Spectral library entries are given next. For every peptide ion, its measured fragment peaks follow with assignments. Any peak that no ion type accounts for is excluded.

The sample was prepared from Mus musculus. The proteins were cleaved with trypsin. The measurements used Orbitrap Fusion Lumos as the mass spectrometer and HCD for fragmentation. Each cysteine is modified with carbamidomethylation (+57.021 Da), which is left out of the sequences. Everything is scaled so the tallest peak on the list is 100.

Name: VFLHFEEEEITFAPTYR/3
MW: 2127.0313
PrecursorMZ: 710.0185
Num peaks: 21
120.08 40 immonium F
136.08 10 immonium Y
175.12 26 y1
187.14 11 int(IT-28)
215.14 11 int(IT)
219.11 23 int(FA)
219.15 8 a2
247.14 7 b2
497.29 9 b4
519.25 24 y4-17
536.28 100 y4
580.77 8 b9(2+)
607.32 53 y5
644.35 11 b5
678.83 11 b11-18(2+)
687.83 9 b11(2+)
754.39 70 y6
855.44 60 y7
902.44 16 b7
1031.49 26 b8
1160.52 55 b9
Probability correct: 99%

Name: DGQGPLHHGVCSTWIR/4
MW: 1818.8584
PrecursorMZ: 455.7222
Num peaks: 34
127.09 4 int(GP-28)
133.04 14 immonium C(cam)
145.06 9 a2
155.08 3 int(GP)
158.09 3 y1-17
159.09 21 immonium W
173.05 13 b2
175.12 32 y1
183.15 4 int(PL-28)
186.09 4 int(GQ)
211.14 5 int(PL)
229.13 7 y3-17(2+)
271.18 7 y2-17
275.13 3 int(HH)
283.10 4 b3-18
288.20 100 y2
301.11 3 b3
358.14 4 b4
441.21 3 b9-18(2+)
450.21 8 b9(2+)
474.28 70 y3
490.74 3 b10-18(2+)
491.23 4 b10-17(2+)
499.74 5 b10(2+)
542.28 4 int(PLHHG)
558.28 3 y9(2+)
575.33 14 y4
579.76 4 b11(2+)
614.27 3 b12-18(2+)
614.77 3 b12-18(2+) isotope
662.36 13 y5
822.39 8 y6
978.48 5 y8
998.49 3 b10
Probability correct: 99%

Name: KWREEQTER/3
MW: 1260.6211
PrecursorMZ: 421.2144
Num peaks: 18
158.09 4 b2(2+)
159.09 4 immonium W
175.12 20 y1
304.16 3 y2
356.18 4 b5-18(2+)
405.21 4 y3
415.54 16 prec-17(3+)
472.23 3 int(WRE)
474.23 9 y7(2+)
533.27 5 y4
558.26 4 y8-18(2+)
558.76 14 y8-17(2+)
567.27 100 y8(2+)
601.27 2 int(WREE)
644.31 2 y5-18
662.31 4 y5
791.35 9 y6
930.44 2 y7-17
Probability correct: 99%

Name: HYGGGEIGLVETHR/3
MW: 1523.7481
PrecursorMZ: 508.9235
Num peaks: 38
136.08 10 immonium Y
143.12 9 int(IG-28)
158.09 4 y1-17
171.11 5 int(IG)
175.12 30 y1
201.12 4 int(VE-28)
229.12 5 int(VE)
262.63 6 y4-18(2+)
273.13 13 a2
301.13 27 b2
321.17 15 y5(2+)
357.66 4 b7(2+)
377.71 6 y6(2+)
386.18 5 b8(2+)
396.20 4 y3-17
406.22 8 y7(2+)
413.23 36 y3
472.19 13 b5
524.26 10 y4-18
525.25 6 y4-17
542.27 91 y4
573.24 10 a6
583.23 6 b6-18
601.24 100 b6
623.33 5 y5-18
624.31 6 y5-17
641.34 87 y5
686.33 5 a7
714.32 9 b7
743.35 7 a8
753.33 7 b8-18
754.42 21 y6
771.34 83 b8
811.44 62 y7
856.43 9 a9
866.41 4 b9-18
884.43 28 b9
924.53 5 y8
Probability correct: 99%

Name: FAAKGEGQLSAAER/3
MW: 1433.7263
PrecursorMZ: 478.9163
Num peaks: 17
120.08 76 immonium F
175.12 49 y1
191.12 22 a2
219.11 18 b2
287.14 8 y2-17
304.16 9 y2
375.20 25 y3
386.20 6 int(AKGE)
446.24 39 y4
533.27 100 y5
604.31 6 b6
608.82 6 y12(2+)
644.34 6 y13(2+)
772.37 6 b8-17
789.39 26 b8
831.43 5 y8
1017.50 13 y10
Probability correct: 99%